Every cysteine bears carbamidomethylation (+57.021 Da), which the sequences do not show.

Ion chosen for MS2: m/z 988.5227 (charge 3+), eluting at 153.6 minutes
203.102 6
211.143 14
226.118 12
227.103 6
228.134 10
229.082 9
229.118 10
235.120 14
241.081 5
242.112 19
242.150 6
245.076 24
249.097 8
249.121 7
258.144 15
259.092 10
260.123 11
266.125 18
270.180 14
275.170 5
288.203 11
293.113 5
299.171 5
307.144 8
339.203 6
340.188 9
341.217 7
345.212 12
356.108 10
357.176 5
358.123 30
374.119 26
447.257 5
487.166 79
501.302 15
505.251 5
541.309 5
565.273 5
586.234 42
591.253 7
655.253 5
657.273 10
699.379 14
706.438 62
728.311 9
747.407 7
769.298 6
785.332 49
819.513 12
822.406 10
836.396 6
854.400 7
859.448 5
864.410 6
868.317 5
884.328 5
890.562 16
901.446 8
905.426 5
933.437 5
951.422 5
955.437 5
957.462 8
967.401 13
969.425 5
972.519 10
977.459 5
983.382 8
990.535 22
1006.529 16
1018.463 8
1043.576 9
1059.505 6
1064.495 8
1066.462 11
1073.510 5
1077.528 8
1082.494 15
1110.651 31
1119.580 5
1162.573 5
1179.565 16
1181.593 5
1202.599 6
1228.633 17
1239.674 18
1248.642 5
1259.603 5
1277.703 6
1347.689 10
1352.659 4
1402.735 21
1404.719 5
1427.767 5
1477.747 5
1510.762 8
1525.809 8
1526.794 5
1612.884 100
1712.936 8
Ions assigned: 258.14 = int. GVT | 270.18 = b3 | 288.20 = y2 | 345.21 = y6-NH3++ | 706.44 = y6 | 819.51 = y7 | 890.56 = y8 | 1110.65 = y10 | 1181.59 = y22-NH3++ | 1239.67 = y11 | 1347.69 = y25++ | 1402.74 = y12 | 1612.88 = y14
Likeliest peptide: GIVLDSGDGVTHTVPIYEGYALPHAILR
Posterior probability: 0.90
Modifications: none | Theoretical neutral mass: 2962.5553 Da | Mass error: -3.0 ppm | Share of listed intensity explained: 26% | Bond coverage: 9 of 27 | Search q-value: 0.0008 | Specificity: one end was not made by the enzyme | Residues whose order the peaks leave open: G1-V3, L4-V14, P15-I16, G19-Y20, P23-I26, L27-R28

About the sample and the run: The sample was prepared from Schistosoma mansoni. Conditions of this sample: material: male posterior third (back end); time: adult, 45 days after mouse infection; sex: male. For digestion, trypsin was used.